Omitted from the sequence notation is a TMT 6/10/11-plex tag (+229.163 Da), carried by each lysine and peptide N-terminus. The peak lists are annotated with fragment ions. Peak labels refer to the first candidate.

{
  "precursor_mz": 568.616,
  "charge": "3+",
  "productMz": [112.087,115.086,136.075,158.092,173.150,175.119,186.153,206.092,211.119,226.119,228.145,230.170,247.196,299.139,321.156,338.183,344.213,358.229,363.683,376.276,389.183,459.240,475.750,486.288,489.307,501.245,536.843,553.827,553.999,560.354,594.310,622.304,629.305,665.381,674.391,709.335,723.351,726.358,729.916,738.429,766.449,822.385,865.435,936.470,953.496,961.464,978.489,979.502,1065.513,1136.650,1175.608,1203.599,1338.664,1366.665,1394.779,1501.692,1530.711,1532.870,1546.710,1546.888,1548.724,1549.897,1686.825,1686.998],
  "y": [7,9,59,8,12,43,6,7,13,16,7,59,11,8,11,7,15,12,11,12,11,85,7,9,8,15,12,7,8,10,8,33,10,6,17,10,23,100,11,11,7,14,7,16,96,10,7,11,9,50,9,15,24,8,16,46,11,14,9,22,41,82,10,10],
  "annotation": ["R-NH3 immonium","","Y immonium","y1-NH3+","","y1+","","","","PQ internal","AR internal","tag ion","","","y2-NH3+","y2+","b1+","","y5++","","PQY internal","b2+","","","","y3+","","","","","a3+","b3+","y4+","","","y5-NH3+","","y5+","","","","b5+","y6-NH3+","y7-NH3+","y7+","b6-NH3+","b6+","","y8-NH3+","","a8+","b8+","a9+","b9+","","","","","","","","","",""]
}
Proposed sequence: NDYEARPQYYR, 0.99
Calculated monoisotopic mass: 1702.8266 Da
Cleavages seen: 10 of 10
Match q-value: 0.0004
From protein: Protein diaphanous homolog 1 (DIAPH1, A0A8C0M2C3)
Species: Canis lupus
Order not shown by the fragments: none

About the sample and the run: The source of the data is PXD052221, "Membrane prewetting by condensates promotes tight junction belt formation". The sample is from Canis lupus familiaris. Experimental condition: strain: MDCK-II. Proteolysis: trypsin. Instrument | Orbitrap Fusion Lumos.